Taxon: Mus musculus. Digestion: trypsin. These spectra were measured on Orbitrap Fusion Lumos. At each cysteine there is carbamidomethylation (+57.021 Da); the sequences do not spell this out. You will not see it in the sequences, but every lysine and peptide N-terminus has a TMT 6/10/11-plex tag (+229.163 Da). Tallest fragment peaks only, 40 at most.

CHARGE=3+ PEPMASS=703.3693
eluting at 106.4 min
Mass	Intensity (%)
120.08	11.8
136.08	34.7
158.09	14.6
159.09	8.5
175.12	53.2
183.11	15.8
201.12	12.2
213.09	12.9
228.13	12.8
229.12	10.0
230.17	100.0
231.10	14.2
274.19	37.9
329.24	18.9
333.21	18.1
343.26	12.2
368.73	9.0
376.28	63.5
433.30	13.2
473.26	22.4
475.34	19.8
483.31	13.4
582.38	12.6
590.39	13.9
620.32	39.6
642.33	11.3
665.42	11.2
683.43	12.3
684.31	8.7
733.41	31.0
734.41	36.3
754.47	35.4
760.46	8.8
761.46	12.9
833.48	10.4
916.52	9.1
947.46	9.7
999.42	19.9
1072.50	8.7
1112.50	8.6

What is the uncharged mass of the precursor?
That works out to 2107.086 Da: (m/z − 1.00728) × 3.

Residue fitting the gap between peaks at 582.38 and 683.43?
gap=101.05; residue=threonine (T); residue mass=101.05

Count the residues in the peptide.
The peptide has 17 residues.

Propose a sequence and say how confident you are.
VPGVTAIELGEETCTFR (confidence 99%)

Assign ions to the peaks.
* 120.08 = Imm-F
* 158.09 = y1-NH3
* 175.12 = y1
* 230.17 = intact tag
* 329.24 = b1
* 483.31 = b3
* 582.38 = b4
* 665.42 = b5-H2O
* 683.43 = b5
* 684.31 = y5
* 754.47 = b6
* 999.42 = y8
* 1112.50 = y9

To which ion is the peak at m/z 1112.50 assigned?
Assignment for m/z 1112.50: y9, i.e. the last 9 residues (LGEETCTFR), charge 1+.

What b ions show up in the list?
b1, b3, b4, b5 and b6.

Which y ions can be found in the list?
y1, y5, y8 and y9.